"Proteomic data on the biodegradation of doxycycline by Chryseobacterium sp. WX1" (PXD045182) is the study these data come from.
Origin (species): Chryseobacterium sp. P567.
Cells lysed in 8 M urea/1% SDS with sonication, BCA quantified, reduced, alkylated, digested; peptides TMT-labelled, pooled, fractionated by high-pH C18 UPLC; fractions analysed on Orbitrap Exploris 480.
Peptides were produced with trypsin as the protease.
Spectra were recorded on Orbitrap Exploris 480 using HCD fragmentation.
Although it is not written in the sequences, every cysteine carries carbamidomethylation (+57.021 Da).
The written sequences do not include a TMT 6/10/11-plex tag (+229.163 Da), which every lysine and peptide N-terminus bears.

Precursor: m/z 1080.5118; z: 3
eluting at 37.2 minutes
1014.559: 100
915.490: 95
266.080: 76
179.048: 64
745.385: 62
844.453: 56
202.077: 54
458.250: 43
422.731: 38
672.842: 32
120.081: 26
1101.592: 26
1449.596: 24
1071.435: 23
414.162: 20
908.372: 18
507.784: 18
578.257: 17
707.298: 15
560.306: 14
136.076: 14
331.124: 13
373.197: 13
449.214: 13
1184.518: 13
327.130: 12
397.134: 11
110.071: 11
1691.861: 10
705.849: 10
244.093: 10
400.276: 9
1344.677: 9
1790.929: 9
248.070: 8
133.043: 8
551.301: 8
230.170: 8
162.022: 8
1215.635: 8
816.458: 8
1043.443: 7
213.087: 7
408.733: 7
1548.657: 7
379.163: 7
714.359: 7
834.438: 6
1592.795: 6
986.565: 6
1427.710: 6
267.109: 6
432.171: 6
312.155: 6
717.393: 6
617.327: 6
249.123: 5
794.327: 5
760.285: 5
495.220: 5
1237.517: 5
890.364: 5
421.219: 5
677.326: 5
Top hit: GICGQVAVSNETFVVPDVHEESNYLSC (confident)
PTMs: only the fixed ones
Molecular formula: C136[13C]4H216N35[15N]O48S2
Matched intensity: 68%
Bonds covered: 17 of 26
Neutral mass: 3238.514 Da
Residues whose order the peaks leave open: G1-I2, T12-F13, P16-D17, V18-Y24
Identified fragments:
179.048,y1
266.080,y2
379.163,y3
1237.517,y10
1449.596,y12
1548.657,y13
400.276,b2
560.306,b3
617.327,b4
745.385,b5
844.453,b6
915.490,b7
1014.559,b8
1101.592,b9
1215.635,b10
1344.677,b11
1592.795,b13
1691.861,b14
1790.929,b15
248.070,y2-H2O
1427.710,b12-H2O
717.393,a5
816.458,a6
986.565,a8
213.087,int PD
244.093,int NE
249.123,int TF
267.109,int HE
312.155,int VPD
331.124,int SNE
432.171,int SNET
449.214,int PDVH
495.220,int VHEE
578.257,int PDVHE
707.298,int PDVHEE
110.071,immonium H
120.081,immonium F
133.043,immonium C(cam)
136.076,immonium Y
230.170,cleaved tag